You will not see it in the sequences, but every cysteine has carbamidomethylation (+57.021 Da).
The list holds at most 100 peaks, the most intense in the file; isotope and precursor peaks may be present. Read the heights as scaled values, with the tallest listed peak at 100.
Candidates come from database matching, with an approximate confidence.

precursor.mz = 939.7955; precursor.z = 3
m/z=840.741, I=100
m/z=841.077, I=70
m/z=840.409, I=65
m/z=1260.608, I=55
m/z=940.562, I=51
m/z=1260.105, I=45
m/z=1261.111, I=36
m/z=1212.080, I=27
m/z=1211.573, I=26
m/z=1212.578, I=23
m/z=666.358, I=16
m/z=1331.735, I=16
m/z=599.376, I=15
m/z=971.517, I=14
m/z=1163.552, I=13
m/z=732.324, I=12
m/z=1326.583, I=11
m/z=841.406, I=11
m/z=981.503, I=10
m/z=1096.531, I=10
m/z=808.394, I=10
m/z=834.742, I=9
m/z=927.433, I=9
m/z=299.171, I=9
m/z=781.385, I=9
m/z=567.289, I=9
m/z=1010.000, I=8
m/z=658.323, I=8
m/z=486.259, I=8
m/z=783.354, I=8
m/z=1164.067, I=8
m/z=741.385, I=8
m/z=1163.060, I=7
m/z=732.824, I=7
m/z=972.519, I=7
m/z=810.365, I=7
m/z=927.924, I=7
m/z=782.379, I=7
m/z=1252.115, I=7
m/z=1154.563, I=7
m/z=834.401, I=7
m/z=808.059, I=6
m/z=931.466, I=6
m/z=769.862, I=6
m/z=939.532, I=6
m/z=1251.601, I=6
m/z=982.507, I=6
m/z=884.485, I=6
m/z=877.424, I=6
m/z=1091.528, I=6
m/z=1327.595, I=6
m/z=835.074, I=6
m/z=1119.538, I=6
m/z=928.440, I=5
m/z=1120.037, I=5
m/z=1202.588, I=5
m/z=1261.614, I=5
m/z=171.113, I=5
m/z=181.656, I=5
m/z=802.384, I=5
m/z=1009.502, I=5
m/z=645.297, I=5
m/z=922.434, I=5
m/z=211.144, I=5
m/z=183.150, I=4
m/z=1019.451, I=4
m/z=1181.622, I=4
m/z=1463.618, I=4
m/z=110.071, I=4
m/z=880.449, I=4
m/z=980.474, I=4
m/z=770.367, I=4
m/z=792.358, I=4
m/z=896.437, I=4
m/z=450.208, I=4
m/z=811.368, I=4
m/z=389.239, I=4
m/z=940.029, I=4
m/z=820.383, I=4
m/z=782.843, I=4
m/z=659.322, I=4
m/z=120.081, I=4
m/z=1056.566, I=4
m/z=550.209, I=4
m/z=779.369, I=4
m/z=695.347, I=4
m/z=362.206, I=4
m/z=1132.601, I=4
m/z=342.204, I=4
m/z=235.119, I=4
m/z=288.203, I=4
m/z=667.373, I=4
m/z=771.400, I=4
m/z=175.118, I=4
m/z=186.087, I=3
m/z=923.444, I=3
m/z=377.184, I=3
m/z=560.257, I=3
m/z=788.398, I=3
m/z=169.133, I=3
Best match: LGQPPSGYGVLLATHDDDTVDVFTSGR
Confidence in the match: 99%
Other contenders: none
Modified residues: none
Molecular formula: C123H189N33O43
Precursor mass error: +1.1 ppm
Matched intensity: 56%
Backbone bonds with an ion: 15 of 26
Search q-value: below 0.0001
Assignments: 175.118 (y(1)); 567.289 (y(5)); 666.358 (y(6)); 781.385 (y(7)); 880.449 (y(8)); 981.503 (y(9)); 1096.531 (y(10)); 1326.583 (y(12)); 732.324 (y(13)++); 782.843 (y(14)++); 1009.502 (y(19)++); 1119.538 (y(21)++); 1163.060 (y(22)++); 1260.105 (y(24)++); 840.409 (y(24)+++); 171.113 (b(2)); 299.171 (b(3)); 922.434 (y(17)-H2O++); 1202.588 (y(23)-H2O++); 1251.601 (y(24)-NH3++); 782.379 (b(8)-H2O); 1010.000 (b(20)-H2O++); 186.087 (GQ internal); 377.184 (GYGV internal); 110.071 (imm(H)); 120.081 (imm(F)); 732.824 (y(13)++ isotope); 840.741 (y(24)+++ isotope); 841.077 (y(24)+++ 2nd isotope); 841.406 (y(24)+++ 3rd isotope); 982.507 (y(9) isotope); 1120.037 (y(21)++ isotope); 1163.552 (y(22)++ isotope); 1260.608 (y(24)++ isotope); 1261.111 (y(24)++ 2nd isotope); 1261.614 (y(24)++ 3rd isotope); 1327.595 (y(12) isotope)

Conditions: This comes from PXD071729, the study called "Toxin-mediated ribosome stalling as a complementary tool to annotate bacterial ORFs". The sample originates from Mycobacterium tuberculosis H37Rv. Proteins were digested with trypsin. Instrument for these spectra: Orbitrap Eclipse.